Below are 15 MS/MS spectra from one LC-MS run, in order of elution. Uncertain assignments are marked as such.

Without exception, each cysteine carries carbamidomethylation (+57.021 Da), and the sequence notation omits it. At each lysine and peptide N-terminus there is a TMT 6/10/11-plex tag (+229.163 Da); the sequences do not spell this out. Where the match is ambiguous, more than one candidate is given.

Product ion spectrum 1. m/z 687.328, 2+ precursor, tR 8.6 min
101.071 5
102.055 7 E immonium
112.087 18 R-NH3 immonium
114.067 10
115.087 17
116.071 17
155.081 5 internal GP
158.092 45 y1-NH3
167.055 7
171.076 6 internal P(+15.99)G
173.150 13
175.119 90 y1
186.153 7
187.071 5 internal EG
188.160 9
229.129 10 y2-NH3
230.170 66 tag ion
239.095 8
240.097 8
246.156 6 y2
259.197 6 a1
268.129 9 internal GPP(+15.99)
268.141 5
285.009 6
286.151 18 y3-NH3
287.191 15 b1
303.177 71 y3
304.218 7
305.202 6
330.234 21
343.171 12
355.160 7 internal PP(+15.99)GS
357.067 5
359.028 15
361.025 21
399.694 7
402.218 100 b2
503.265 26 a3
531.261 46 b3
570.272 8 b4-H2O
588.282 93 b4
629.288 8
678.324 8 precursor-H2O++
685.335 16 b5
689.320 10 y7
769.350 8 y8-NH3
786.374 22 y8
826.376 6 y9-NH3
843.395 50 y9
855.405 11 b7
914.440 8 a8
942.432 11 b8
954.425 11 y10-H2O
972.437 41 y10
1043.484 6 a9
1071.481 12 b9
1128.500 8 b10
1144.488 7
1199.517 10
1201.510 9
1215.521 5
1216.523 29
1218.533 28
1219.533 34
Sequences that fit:
1. GDEGPP(+15.99)GSEGAR: 0.75

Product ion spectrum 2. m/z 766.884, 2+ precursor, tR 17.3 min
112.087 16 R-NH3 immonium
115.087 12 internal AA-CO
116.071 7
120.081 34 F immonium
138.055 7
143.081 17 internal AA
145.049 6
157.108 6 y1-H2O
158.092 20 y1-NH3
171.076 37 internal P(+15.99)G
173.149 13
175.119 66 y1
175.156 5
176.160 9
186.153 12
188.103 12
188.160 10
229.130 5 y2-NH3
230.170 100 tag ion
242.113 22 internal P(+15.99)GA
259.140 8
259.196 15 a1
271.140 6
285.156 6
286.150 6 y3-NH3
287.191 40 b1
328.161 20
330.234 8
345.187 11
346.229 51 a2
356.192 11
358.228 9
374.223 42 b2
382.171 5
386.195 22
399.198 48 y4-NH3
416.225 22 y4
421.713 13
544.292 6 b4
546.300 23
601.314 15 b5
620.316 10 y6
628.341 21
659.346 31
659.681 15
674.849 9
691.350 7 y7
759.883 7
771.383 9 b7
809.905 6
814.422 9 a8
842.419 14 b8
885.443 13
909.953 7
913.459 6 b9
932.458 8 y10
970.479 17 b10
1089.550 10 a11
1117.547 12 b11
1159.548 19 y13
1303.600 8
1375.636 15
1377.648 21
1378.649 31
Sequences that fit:
1. GSP(+15.99)GGP(+15.99)GAAGFP(+15.99)GAR: 0.75

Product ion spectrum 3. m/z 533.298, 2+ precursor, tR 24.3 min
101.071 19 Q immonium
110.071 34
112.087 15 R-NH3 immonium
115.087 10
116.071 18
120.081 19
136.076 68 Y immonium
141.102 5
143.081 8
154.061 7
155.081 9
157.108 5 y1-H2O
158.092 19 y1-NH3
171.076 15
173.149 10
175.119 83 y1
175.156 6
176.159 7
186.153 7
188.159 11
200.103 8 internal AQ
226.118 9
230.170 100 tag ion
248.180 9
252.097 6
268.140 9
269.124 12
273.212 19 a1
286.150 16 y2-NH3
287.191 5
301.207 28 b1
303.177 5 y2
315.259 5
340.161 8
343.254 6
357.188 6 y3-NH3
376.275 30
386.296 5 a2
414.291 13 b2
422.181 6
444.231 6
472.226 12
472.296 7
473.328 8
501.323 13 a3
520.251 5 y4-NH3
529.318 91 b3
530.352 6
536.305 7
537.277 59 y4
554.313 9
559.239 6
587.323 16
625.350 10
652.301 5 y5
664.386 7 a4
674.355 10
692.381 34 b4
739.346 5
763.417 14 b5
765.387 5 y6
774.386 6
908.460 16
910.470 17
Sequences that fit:
1. ALDYAQR: 0.99

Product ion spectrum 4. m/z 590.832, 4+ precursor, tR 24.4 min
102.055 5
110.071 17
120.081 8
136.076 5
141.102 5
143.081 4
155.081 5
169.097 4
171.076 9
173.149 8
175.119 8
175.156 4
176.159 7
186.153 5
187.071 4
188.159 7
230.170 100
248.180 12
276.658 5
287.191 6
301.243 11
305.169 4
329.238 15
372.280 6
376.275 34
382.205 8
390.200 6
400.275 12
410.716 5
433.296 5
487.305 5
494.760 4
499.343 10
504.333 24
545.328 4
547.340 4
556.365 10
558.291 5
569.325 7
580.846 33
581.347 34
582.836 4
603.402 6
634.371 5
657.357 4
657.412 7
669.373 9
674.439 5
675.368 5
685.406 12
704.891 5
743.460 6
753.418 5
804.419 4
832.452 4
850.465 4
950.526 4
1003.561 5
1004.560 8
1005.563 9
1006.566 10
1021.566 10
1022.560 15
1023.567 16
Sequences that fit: unassigned

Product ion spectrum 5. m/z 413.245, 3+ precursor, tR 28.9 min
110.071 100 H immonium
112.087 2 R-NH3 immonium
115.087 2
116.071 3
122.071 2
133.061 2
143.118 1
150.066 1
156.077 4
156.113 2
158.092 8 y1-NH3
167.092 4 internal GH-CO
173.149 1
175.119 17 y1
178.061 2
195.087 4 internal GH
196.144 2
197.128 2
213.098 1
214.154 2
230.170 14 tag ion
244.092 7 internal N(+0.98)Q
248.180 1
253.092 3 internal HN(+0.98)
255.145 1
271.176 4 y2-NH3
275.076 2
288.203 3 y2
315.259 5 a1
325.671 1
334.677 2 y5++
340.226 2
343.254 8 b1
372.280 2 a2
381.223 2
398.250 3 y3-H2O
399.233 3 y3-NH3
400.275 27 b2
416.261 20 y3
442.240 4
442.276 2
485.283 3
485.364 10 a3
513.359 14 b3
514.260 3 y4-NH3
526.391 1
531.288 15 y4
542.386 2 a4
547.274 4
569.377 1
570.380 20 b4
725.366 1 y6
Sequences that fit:
1. LGLGHN(+0.98)QIR: 0.99

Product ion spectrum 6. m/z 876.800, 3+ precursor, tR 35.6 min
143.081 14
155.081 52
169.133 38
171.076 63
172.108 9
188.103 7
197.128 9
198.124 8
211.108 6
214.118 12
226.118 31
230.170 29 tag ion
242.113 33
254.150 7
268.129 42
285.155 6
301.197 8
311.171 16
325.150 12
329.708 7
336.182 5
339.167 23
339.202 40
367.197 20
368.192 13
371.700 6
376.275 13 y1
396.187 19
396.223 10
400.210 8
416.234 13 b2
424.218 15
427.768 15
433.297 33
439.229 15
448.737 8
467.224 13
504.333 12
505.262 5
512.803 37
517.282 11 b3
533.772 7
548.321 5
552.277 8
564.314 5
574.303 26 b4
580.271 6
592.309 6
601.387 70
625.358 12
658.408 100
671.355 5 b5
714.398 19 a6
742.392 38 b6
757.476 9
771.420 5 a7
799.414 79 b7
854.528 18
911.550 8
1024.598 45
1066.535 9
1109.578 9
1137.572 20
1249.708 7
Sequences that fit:
1. GETGPAGRPGEVGPPGPPGPAGEK picked at isotope +2: 0.55

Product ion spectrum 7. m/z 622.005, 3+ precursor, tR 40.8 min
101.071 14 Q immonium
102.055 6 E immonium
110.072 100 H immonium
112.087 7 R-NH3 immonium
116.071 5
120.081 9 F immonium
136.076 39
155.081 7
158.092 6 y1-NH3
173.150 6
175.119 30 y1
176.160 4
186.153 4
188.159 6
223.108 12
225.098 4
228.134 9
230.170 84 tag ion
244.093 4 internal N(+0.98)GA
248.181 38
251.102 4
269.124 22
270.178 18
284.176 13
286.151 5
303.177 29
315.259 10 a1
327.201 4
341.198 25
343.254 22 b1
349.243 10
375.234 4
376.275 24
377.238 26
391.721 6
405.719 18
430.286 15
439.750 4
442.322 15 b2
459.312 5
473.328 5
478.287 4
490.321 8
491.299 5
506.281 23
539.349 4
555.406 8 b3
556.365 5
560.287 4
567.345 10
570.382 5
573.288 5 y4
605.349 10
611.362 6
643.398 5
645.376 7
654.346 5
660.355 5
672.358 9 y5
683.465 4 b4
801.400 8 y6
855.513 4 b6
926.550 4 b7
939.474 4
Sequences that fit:
1. IVLQN(+0.98)GAHEVFNHR: 0.85

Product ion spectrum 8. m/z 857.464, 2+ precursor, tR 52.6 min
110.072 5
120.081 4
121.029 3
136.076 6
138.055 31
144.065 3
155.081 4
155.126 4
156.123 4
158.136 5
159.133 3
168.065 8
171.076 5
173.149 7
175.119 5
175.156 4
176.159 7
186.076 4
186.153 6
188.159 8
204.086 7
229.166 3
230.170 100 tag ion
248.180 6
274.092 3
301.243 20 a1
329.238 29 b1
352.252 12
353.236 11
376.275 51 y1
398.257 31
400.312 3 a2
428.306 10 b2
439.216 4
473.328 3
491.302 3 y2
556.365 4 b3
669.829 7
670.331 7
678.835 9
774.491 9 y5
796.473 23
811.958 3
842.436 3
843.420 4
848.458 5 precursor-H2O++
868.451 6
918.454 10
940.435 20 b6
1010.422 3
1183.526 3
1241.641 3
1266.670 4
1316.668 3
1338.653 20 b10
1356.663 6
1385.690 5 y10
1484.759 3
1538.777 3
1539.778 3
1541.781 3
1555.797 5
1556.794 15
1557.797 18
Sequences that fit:
1. VVQCSDLGLDK + a sodium ion in place of a proton (+21.982 Da) (site open): 0.90

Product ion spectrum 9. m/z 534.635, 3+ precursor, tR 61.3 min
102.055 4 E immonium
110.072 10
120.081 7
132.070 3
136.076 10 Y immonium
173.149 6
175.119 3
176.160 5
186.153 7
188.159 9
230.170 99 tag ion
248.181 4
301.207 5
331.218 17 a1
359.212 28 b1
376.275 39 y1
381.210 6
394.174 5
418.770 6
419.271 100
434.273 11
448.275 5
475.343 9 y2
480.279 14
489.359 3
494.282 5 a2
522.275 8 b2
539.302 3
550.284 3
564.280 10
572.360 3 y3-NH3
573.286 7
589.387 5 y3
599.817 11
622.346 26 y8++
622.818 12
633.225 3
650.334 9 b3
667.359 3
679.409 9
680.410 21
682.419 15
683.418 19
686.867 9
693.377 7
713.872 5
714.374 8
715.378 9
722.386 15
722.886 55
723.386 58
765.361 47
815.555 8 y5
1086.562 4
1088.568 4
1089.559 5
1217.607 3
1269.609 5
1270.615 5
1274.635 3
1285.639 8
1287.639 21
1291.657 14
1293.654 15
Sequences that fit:
1. EYQDLLNVK plus a sodium ion in place of a proton (+21.982 Da), site not determined: 0.90

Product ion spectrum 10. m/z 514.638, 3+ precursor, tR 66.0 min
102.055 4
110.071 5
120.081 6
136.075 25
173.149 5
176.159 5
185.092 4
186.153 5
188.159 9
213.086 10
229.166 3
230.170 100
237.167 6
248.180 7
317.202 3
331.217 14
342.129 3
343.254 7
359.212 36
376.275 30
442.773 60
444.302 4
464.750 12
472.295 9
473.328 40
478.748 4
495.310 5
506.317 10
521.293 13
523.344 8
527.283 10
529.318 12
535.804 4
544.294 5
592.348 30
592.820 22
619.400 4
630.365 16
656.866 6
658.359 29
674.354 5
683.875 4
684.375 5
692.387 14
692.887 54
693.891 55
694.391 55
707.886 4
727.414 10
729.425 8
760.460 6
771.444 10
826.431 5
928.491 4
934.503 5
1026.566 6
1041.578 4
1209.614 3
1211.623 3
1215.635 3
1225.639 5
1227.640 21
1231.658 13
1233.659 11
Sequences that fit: unknown

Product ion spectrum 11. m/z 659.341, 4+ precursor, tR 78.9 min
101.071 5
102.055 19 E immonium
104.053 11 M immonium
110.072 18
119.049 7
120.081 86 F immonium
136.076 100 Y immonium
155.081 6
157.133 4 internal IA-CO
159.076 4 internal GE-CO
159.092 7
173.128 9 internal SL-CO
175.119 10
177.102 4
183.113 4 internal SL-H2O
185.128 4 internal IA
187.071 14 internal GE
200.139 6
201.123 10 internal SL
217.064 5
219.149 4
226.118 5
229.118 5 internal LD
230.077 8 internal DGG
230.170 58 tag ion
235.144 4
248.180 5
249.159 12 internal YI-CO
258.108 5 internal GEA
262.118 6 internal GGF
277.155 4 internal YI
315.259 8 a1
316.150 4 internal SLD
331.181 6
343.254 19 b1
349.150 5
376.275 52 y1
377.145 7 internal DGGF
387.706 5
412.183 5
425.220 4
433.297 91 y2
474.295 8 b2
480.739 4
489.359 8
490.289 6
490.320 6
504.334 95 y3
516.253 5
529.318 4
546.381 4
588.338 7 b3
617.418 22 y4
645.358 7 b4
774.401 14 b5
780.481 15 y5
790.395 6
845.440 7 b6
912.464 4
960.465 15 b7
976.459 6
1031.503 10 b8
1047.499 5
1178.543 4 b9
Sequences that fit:
1. IMNGEADAM(+15.99)SLDGGFVYIAGK picked at isotope +1: 0.99

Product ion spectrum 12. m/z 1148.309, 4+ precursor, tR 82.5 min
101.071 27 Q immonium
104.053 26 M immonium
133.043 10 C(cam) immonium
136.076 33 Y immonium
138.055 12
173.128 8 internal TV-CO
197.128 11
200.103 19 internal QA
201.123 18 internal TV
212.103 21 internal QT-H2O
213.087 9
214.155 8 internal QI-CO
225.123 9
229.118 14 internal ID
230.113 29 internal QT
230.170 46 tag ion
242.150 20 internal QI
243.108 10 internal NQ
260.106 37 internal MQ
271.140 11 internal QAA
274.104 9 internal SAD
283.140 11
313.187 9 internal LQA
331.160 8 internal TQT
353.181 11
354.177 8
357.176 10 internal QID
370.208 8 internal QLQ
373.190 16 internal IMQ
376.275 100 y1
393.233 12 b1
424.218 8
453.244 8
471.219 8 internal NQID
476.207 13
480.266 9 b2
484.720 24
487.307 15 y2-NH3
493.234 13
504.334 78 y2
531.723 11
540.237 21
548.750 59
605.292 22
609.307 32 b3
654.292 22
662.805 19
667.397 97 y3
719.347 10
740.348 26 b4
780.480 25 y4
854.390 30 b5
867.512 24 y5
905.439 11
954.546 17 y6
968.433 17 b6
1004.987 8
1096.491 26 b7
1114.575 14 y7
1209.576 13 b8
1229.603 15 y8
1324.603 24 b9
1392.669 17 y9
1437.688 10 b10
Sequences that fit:
1. YSEMNNQIDIMQLQAAQTVTQTSADAIYDCSSLYQK picked at isotope +3: 0.95

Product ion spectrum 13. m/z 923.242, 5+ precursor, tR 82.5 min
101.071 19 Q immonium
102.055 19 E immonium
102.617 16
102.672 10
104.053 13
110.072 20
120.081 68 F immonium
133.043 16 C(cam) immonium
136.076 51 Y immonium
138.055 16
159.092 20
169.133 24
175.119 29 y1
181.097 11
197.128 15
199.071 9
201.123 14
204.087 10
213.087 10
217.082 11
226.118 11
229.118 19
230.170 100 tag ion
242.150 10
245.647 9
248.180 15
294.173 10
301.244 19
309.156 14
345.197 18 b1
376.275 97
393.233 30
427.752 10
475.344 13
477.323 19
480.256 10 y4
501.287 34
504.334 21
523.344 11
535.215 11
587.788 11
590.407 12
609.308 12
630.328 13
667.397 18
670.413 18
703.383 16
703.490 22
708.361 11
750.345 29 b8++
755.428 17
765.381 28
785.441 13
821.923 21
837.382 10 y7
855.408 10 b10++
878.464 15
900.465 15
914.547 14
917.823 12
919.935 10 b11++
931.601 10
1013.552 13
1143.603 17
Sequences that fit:
1. DKCPCCYGPLECPVFPTELAFALDTSEGVNQDTFGR picked at isotope +3: 0.60

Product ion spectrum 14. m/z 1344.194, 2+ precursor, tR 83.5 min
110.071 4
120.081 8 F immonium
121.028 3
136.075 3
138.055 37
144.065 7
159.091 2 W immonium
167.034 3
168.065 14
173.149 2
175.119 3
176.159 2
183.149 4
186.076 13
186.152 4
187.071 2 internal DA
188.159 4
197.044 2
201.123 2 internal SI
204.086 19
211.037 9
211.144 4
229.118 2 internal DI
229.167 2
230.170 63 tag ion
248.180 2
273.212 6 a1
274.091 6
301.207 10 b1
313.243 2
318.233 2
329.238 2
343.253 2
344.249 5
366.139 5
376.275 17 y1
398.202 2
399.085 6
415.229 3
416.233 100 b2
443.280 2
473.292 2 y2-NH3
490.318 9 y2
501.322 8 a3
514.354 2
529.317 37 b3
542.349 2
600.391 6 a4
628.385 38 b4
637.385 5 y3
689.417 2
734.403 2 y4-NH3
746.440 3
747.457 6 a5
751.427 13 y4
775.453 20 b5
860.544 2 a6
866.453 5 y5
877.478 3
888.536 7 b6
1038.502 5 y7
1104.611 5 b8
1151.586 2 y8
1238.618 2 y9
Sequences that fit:
1. ADIVFLTDASWSIGDDNFNK picked at isotope +1: 0.99

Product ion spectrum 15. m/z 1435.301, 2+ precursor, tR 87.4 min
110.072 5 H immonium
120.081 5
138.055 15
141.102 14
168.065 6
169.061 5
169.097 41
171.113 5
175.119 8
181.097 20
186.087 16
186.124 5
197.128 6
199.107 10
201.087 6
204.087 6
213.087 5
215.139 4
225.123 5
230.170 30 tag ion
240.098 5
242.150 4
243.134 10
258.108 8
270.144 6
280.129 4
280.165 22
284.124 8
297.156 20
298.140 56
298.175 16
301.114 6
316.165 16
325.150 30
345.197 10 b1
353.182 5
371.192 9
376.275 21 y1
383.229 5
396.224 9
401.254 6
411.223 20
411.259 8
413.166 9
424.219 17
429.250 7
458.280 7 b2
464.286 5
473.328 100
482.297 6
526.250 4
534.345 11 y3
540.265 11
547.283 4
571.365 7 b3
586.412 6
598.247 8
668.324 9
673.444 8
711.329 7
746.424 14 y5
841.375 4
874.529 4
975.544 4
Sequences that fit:
1. DILATN(+0.98)GVIHYIDELLIPDSAK: 0.30

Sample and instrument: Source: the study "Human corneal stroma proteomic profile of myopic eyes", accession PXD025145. Taxonomy: Homo sapiens. Cross-sectional case-control study comparing the corneal stroma proteome of eyes with low versus high myopia, using lenticules removed during small incision lenticule extraction surgery. Nine eyes per group were pooled into three mixtures per group, labelled with TMT and analysed together in one multiplex split into fractions; key proteins were validated by PRM. Sample details: run type: fraction series; material: corneal stroma tissue (surgical lenticule); clinical group: myopia; tmt channels: low myopia (3 pools) and high myopia (3 pools); fraction: fraction 8. enzyme=trypsin. Which instrument and fragmentation? Q Exactive and HCD.